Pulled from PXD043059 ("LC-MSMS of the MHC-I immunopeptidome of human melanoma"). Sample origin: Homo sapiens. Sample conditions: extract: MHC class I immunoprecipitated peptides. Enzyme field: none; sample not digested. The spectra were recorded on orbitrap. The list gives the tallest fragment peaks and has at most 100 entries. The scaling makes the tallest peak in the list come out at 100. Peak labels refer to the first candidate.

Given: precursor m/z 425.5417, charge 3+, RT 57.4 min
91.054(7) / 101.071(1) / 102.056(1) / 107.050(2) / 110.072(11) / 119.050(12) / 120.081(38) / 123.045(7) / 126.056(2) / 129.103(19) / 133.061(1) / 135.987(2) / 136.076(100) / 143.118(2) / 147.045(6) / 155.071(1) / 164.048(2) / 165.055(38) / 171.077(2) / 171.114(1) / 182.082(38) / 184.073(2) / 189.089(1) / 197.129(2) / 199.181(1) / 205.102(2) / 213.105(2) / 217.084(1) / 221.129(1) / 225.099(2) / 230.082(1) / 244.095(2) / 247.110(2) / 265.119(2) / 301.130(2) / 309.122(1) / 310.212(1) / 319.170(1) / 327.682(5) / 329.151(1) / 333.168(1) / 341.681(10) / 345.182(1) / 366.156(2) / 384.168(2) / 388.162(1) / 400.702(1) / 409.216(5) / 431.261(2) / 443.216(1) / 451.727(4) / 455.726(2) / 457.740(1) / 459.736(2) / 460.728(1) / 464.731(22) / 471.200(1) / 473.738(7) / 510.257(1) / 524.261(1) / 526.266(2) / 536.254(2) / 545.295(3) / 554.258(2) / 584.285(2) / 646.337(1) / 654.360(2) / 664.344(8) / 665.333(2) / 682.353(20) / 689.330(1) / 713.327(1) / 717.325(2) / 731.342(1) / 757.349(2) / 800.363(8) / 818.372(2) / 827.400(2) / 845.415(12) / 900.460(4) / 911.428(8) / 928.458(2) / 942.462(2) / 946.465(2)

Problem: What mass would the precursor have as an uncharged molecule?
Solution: Mass (neutral) 1273.603 Da, computed as (m/z − 1.00728) × 3.

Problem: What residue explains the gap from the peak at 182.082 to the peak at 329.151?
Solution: Subtraction gives 147.069, which matches the residue mass of phenylalanine (F) (147.068).

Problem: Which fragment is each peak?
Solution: 182.082 -> y1, 329.151 -> y2, 345.182 -> b3, 545.295 -> b5, 682.353 -> b6, 341.681 -> b6(2+), 845.415 -> b7, 946.465 -> b8, 473.738 -> b8(2+), 664.344 -> b6-18, 665.333 -> b6-17, 333.168 -> b6-17(2+), 827.400 -> b7-18, 928.458 -> b8-18, 464.731 -> b8-18(2+), 654.360 -> a6, 189.089 -> SE-28 internal, 217.084 -> SE internal, 225.099 -> SH internal, 247.110 -> YT-18 internal, 265.119 -> YT internal, 301.130 -> HY internal, 388.162 -> SHY internal, 102.056 -> imm. E, 110.072 -> imm. H, 120.081 -> imm. F, 136.076 -> imm. Y

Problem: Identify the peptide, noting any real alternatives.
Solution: KSELSHYTFY (prob. 0.99)

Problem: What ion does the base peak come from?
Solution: The m/z 136.076 peak is imm. Y, meaning the immonium ion of tyrosine.

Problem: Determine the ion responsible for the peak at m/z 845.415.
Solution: Identity of m/z 845.415: b7 - the first 7 residues (KSELSHY), charge 1+.